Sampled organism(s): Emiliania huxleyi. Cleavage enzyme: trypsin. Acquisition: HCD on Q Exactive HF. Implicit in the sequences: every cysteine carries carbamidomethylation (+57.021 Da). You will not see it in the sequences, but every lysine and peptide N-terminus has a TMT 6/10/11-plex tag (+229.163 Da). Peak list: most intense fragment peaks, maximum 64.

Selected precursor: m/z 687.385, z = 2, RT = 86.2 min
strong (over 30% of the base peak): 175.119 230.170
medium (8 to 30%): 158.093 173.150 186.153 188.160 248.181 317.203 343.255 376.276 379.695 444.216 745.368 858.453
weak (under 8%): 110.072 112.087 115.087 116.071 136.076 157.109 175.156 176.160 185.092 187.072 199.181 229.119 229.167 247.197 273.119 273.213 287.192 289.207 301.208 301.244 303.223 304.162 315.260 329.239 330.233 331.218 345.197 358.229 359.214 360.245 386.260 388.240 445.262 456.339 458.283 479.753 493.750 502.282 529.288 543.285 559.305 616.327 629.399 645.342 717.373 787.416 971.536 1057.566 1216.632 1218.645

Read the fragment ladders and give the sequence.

Taking the precursor at m/z 687.385 with its charge of 2+, we get a neutral mass of 1372.755 Da.

Take water plus a proton (19.018) as the start and read the y series from the C-terminus:
y1 175.119: +156.101 = R
y ion 629.399: +454.280 = a gap, left open
y ion 1057.566: +428.167 = a gap, left open
The last y ion falls 316.20 short of MH+, which corresponds to S with the terminal +229.16

b ions read from the N-terminal end; the starting point is a proton (1.007):
b1 317.203: +316.196 = S with the terminal +229.16
b2 388.240: +71.037 = A
b3 445.262: +57.022 = G
b4 502.282: +57.020 = G
b5 559.305: +57.023 = G
b6 616.327: +57.022 = G
b7 745.368: +129.041 = E
b8 858.453: +113.085 = L/I
b9 971.536: +113.083 = L/I
Step from the final b ion to the whole peptide (MH+ - H2O): 384.22 = a gap, left open

Given the precursor mass, the b ion at 971.536 and the y ion at 175.119 break bonds that are 228.12 apart: possibly D + L/I, or E + V (order not shown)

Result: SAGGGGELL<gap 228.12>R, incomplete where a mass is shown. Mass does not tell L from I, so L stands for either.

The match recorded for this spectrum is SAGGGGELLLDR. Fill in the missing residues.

LD accounts for the 228.12 gap (calc. 228.111).
Calculated mass 1372.751 Da; observed 1372.755 Da.

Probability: 99%
Peak annotations:
y1	175.119
y5	629.399
y11	1057.566
y11++	529.288
b1	317.203
b2	388.240
b3	445.262
b4	502.282
b5	559.305
b6	616.327
b7	745.368
b8	858.453
b9	971.536
y1-H2O	157.109
y1-NH3	158.093
y2-NH3	273.119
a1	289.207
a2	360.245
a7	717.373
imm R-NH3	112.087
whole tag	230.170